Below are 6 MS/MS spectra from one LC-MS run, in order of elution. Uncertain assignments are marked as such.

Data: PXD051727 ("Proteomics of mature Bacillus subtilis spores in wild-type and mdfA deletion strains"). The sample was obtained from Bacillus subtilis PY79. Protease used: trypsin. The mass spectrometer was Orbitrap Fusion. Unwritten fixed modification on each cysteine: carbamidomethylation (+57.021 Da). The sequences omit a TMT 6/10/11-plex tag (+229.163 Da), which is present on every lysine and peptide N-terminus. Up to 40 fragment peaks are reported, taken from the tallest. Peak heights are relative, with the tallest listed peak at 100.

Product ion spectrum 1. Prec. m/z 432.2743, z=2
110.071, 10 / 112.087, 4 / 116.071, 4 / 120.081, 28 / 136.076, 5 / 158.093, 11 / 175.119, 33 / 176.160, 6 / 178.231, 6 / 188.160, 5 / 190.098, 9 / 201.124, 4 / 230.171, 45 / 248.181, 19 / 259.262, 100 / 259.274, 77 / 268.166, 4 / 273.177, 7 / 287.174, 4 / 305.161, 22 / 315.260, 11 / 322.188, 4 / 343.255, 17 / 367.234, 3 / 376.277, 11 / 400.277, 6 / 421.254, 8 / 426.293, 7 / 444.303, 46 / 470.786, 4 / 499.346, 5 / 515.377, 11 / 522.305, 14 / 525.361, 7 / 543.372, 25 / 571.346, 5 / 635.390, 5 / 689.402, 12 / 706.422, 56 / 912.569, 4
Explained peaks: none made
Matches: no reliable match

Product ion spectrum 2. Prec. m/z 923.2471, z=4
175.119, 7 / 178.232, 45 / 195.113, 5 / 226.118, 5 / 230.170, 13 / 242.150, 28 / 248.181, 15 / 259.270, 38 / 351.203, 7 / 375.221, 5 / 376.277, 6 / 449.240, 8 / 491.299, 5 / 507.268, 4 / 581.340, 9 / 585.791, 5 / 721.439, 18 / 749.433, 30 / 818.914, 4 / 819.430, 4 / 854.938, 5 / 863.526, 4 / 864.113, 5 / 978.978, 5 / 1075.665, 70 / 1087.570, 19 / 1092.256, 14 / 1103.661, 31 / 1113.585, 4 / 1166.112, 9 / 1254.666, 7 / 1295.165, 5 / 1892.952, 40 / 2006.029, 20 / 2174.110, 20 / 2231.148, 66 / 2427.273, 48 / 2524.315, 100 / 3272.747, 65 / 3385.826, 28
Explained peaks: none made
Matches: none found

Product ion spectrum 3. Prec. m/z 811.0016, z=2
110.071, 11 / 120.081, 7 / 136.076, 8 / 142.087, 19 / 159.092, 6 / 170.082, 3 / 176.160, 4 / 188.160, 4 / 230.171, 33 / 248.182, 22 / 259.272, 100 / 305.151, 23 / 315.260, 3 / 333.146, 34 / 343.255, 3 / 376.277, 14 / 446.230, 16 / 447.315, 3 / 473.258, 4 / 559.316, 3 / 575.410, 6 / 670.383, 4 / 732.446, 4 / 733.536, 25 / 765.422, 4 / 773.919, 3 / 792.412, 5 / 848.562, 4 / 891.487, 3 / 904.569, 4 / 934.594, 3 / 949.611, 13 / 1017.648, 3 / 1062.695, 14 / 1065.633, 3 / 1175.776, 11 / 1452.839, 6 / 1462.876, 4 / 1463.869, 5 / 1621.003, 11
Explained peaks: none made
Matches: no peptide assigned

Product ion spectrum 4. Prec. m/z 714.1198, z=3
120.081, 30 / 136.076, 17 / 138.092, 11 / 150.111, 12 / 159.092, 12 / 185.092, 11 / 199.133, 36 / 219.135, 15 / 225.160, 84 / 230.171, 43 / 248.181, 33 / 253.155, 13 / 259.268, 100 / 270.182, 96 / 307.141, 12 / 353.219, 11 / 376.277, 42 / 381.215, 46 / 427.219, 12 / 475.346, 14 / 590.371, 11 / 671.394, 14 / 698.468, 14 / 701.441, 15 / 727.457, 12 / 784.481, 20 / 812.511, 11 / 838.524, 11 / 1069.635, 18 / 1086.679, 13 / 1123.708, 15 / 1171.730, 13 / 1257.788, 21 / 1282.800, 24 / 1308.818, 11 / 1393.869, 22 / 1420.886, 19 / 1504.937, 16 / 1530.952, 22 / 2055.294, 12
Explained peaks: none made
Matches: not identified

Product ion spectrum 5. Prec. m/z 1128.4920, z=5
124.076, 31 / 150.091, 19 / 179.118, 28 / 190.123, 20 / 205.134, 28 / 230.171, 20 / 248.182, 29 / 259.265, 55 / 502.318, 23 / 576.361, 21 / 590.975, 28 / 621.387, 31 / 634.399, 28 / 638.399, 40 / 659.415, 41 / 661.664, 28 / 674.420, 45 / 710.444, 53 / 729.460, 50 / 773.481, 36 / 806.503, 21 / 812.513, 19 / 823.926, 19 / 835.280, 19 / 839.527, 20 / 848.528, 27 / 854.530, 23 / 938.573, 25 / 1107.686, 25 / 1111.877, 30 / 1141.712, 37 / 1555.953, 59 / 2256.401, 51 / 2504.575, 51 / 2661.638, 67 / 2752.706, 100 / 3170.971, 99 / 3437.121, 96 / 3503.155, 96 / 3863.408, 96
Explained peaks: none made
Matches: unidentified

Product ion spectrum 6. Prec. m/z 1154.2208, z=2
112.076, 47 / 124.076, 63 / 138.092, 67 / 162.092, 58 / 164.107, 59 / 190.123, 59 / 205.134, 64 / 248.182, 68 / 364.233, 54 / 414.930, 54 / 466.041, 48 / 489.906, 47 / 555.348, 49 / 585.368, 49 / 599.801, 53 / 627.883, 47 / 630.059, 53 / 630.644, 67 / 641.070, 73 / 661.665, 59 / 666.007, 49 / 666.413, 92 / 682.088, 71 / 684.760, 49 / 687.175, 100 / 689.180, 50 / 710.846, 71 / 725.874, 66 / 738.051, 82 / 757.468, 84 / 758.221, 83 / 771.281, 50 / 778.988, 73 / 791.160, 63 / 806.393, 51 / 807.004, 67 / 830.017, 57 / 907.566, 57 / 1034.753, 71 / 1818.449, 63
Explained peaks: none made
Matches: none found